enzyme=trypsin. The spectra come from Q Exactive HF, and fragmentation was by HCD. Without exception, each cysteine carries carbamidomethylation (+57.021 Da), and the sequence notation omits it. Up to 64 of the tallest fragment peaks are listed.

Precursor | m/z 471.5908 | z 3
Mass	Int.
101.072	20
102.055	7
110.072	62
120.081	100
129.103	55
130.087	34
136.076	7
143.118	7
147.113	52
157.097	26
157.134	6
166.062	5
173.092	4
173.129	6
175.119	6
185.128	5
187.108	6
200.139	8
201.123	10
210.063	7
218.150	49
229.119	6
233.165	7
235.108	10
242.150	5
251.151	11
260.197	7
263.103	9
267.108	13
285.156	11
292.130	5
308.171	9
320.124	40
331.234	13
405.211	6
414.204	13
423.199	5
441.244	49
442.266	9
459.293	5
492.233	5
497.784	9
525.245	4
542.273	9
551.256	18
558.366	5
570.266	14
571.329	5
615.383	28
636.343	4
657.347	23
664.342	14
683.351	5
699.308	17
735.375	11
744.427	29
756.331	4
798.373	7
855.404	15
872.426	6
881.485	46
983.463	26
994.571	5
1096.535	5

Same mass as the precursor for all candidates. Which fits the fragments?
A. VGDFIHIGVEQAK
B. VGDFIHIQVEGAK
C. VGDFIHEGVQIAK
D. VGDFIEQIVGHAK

C. A count of matched b and y ions gives 10 for A, 10 for B, 16 for C and 9 for D.

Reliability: 99%
What each peak is:
101.072,imm Q
102.055,imm E
110.072,imm H
120.081,imm F
129.103,a2
130.087,y1-NH3
147.113,y1
157.097,b2
157.134,internal-IA-CO
185.128,internal-IA
200.139,y2-H2O
201.123,y2-NH3
218.150,y2
235.108,internal-DF-CO
242.150,internal-QI
251.151,internal-IH
263.103,internal-DF
267.108,internal-HE
285.156,internal-GVQ
320.124,internal-GDF
331.234,y3
423.199,internal-HEGV
441.244,y8 2+
442.266,y4-NH3
459.293,y4
497.784,y9 2+
558.366,y5
571.329,y10 2+
615.383,y6
657.347,y12 2+
744.427,y7
798.373,b7
855.404,b8
881.485,y8
994.571,y9